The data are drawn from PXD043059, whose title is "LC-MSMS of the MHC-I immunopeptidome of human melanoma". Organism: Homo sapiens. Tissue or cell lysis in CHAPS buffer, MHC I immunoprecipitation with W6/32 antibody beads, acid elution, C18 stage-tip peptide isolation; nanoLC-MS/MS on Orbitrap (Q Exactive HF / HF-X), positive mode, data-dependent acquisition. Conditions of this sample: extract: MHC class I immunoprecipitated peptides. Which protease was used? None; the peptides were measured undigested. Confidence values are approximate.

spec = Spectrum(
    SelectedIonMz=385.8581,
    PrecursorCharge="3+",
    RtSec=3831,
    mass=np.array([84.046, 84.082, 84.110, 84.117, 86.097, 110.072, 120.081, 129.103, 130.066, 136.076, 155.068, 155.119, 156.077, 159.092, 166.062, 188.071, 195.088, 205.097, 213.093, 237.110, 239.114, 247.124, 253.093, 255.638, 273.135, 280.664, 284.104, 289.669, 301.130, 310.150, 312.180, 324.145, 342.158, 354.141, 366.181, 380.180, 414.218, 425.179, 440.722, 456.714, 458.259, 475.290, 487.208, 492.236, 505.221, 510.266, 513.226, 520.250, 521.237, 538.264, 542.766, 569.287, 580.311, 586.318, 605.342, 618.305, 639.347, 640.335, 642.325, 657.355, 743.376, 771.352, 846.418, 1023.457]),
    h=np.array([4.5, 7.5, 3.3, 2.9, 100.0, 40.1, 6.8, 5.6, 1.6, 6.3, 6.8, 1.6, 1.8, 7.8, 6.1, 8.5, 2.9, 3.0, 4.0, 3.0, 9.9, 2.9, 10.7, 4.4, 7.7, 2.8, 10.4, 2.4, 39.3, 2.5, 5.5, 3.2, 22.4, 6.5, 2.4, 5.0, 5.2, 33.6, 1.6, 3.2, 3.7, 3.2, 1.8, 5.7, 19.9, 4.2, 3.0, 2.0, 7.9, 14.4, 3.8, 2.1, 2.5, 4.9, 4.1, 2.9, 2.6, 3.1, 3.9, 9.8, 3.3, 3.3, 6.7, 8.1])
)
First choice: ATHDLLYHW, probability 0.99
Modifications: none; Monoisotopic mass: 1154.5509 Da; Error: +1.4 ppm; Intensity explained: 69%; Source protein: Dol-P-Man:Man(7)GlcNAc(2)-PP-Dol alpha-1,6-mannosyltransferase (ALG12, Q9BV10)
Ion assignments: 205.097 = y1+ | 342.158 = y2+ | 505.221 = y3+ | 618.305 = y4+ | 846.418 = y6+ | 542.766 = y8++ | 310.150 = b3+ | 425.179 = b4+ | 213.093 = b4++ | 538.264 = b5+ | 324.145 = y2-H2O+ | 487.208 = y3-H2O+ | 520.250 = b5-H2O+ | 510.266 = a5+ | 380.180 = p-NH3+++ | 239.114 = internal TH | 253.093 = internal HD | 273.135 = internal YH-CO | 301.130 = internal YH | 354.141 = internal THD | 366.181 = internal HDL | 414.218 = internal LYH | 86.097 = imm L/I | 110.072 = imm H | 136.076 = imm Y | 159.092 = imm W